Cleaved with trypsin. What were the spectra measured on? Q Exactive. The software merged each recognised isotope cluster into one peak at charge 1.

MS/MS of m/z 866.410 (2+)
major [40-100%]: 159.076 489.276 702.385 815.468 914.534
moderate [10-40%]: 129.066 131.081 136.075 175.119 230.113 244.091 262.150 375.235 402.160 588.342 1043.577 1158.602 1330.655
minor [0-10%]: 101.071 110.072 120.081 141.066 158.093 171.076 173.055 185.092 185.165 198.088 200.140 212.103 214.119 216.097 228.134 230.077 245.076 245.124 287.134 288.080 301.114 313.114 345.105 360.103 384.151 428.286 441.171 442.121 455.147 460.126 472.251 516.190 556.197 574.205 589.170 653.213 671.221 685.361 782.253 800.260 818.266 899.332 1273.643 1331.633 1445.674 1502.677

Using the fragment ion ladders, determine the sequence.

The precursor has m/z 866.410 and charge 2+, which gives a neutral mass of 1730.805 Da.

y ions: C-terminus first, starting mass water plus a proton (19.018):
y1 175.119: +156.101 = R
y2 262.150: +87.031 = S
y3 375.235: +113.085 = L/I
y4 489.276: +114.041 = N
y5 588.342: +99.066 = V
y6 702.385: +114.043 = N
y7 815.468: +113.083 = L/I
y8 914.534: +99.066 = V
y9 1043.577: +129.043 = E
y10 1158.602: +115.025 = D
y11 1273.643: +115.041 = D
y12 1330.655: +57.012 = G
y13 1445.674: +115.019 = D
The gap from the last y ion to the whole peptide (MH+) is 286.14, which corresponds to unidentified residues

With a proton (1.007) as the starting point, the b ladder from the N-terminus reads:
b2 159.076: +158.069 = a gap consistent with A + S, or G + T
b3 230.113: +71.037 = A
b4 287.134: +57.021 = G
b5 402.160: +115.026 = D
b7 574.205: +172.045 = a gap consistent with D + G
b9 818.266: +244.061 = a gap consistent with D + E

Partial sequence: <gap 158.069>AGDGDDEVLNVNLSR. Read L as L or I.

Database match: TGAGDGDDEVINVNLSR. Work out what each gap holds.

158.069 = TG (calculated 158.069)
Calculated mass 1730.807 Da; observed 1730.805 Da.

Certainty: high, 99%
Fragment assignments:
y1	175.119
y2	262.150
y3	375.235
y4	489.276
y5	588.342
y6	702.385
y7	815.468
y8	914.534
y9	1043.577
y10	1158.602
y11	1273.643
y12	1330.655
y13	1445.674
b2	159.076
b3	230.113
b4	287.134
b5	402.160
b7	574.205
b9	818.266
y1-NH3	158.093
y2-NH3	245.124
y4-NH3	472.251
y6-NH3	685.361
b2-H2O	141.066
b3-H2O	212.103
b5-H2O	384.151
b6-H2O	441.171
b7-H2O	556.197
b8-H2O	671.221
b9-H2O	800.260
b10-H2O	899.332
a2	131.081
int. GA-CO	101.071
int. GA	129.066
int. GD	173.055
int. IN-CO	200.140
int. NV	214.119
int. IN	228.134
int. GDG	230.077
int. AGD	244.091
int. DE	245.076
int. DGD	288.080
int. GAGD	301.114
int. GDGD	345.105
int. DDE	360.103